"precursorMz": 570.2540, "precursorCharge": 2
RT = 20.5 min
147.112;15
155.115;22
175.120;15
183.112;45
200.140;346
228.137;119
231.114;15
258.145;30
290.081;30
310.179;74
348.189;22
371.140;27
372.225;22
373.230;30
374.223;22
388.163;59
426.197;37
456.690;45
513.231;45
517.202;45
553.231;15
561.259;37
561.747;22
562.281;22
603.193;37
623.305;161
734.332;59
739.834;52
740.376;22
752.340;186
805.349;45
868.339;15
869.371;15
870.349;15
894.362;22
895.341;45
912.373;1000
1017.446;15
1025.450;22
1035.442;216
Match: NLC[+57.0215]EPTDYK (99%)
Formula: C48H74N12O18S
Cleavages seen: 6 of 8
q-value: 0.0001
From protein: Pectinesterase (CEY00_Acc11094, A0A2R6R310)
Residues: 52-60
Measured neutral mass: 1138.493 Da
Marked peaks: {"147.112": "y1", "200.140": "a2", "228.137": "b2", "290.081": "internal-C[+57.0215]E", "310.179": "y2", "371.140": "b3-NH3", "388.163": "b3", "456.690": "y7++", "513.231": "y8++", "517.202": "b4", "561.259": "parent-H2O++", "561.747": "parent-NH3++", "623.305": "y5", "734.332": "y6-H2O", "752.340": "y6", "894.362": "y7-H2O", "895.341": "y7-NH3", "912.373": "y7", "1025.450": "y8"}

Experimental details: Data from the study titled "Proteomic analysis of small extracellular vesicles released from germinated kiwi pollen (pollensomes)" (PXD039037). The sample was prepared from Actinidia chinensis. Extracellular vesicles (pollensomes) were isolated from the medium of kiwi pollen germinated in vitro and profiled by proteomics. The aim was to characterise the vesicle proteome and its markers such as ALIX homolog. Sample conditions: material: extracellular vesicles from pollen; treatment: germinated pollen; medium: germination medium (10% sucrose, boric acid, calcium nitrate). Proteins were proteolysed with trypsin. Measurements were performed with TripleTOF 6600 as the instrument.